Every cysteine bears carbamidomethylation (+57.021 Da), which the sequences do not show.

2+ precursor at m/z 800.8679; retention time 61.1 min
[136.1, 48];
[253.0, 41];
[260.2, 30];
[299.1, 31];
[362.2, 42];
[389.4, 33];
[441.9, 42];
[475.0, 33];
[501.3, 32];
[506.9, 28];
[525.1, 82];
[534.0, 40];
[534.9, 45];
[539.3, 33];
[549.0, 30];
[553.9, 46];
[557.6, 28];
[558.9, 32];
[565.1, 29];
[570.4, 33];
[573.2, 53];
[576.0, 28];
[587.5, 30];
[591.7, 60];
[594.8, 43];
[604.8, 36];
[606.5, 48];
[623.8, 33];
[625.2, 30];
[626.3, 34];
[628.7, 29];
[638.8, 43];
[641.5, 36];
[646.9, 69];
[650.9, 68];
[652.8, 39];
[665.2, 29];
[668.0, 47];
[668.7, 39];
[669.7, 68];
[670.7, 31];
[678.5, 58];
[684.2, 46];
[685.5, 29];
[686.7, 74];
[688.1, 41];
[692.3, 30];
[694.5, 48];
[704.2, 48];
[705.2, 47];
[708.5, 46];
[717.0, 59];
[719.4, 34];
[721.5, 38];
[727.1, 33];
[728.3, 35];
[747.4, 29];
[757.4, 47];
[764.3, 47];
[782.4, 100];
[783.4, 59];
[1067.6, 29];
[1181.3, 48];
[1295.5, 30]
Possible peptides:
1) APHDLYESYYNTK, probability 99%
Mods: none; Chemical formula: C73H101N17O24; Theoretical neutral mass: 1599.7205 Da; Intensity explained: 12%; Cleavages seen: 6 of 12; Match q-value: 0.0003; Species: Solanum lycopersicum; Measured neutral mass: 1599.721 Da; Residues whose order the peaks leave open: A1-P2, D4-L5, Y6-S8, N11-K13
Annotated peaks: 136.1 [Y immonium], 362.2 [y3], 525.1 [y4], 688.1 [y5], 717.0 [y11^2], 1067.6 [y8], 1295.5 [y10]

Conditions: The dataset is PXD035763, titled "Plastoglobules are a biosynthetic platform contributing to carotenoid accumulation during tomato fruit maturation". Sample species: Solanum lycopersicum. Experimental condition: strain: Micro-Tom; material: fruit plastoglobules. Cleavage enzyme: trypsin. Spectra from Orbitrap Exploris 480. MS2 resolution: low (0.5 m/z tolerance).